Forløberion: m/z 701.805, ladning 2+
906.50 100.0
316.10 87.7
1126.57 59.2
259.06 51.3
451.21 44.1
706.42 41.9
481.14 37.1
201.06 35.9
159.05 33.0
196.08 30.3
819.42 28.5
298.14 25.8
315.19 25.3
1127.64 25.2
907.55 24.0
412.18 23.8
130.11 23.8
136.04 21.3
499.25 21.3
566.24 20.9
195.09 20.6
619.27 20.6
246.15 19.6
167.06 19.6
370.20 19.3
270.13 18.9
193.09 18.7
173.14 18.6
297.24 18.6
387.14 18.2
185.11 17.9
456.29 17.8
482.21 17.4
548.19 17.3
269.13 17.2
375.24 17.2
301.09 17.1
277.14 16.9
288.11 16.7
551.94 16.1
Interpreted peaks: 246.15 -> y2 +VK; 375.24 -> y3 +E; 619.27 -> y5 +DE; 706.42 -> y6 +S; 819.42 -> y7 +L; 906.50 -> y8 +S; 1126.57 -> y10 +GY; 277.14 -> b2 +EM[+15.9949]; 130.11 -> y1-NH3; 259.06 -> b2-H2O; 316.10 -> b3-H2O; 566.24 -> b5-H2O; 136.04 -> Y immonium; 907.55 -> y8 isotope; 1127.64 -> y10 isotope
Rank 1: EM[+15.9949]GYSLSDEEVK
Confidence in the match: very strong, 99%
Next best: none
Mods: oxidation on M2 | Calculated mass: 1401.5970 Da | Intensity explained: 50% | Bond coverage: 7 of 11 | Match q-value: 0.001 | Protein: 2-isopropylmalate synthase (leuA, B8I1T7) | Protein positions: 343-354 | Species: Ruminiclostridium cellulolyticum | Order not shown by the fragments: E1-M2, G3-Y4, D8-E9, V11-K12

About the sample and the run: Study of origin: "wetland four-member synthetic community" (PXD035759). Sample details: organism: Ruminiclostridium cellulolyticum + Desulfovibrio vulgaris + Methanospirillum hungatei + Methanosaeta concilii; strain: H10 + Hildenborough + JF-1 + GP6; material: cells (quad-culture cell pellet); medium: modified VM medium with 10 g/L cellulose. The digestion used trypsin. The peptide ions were fragmented by HCD; the mass spectrometer was LTQ Orbitrap Elite. The fragment scans are low resolution (about ±0.5 m/z).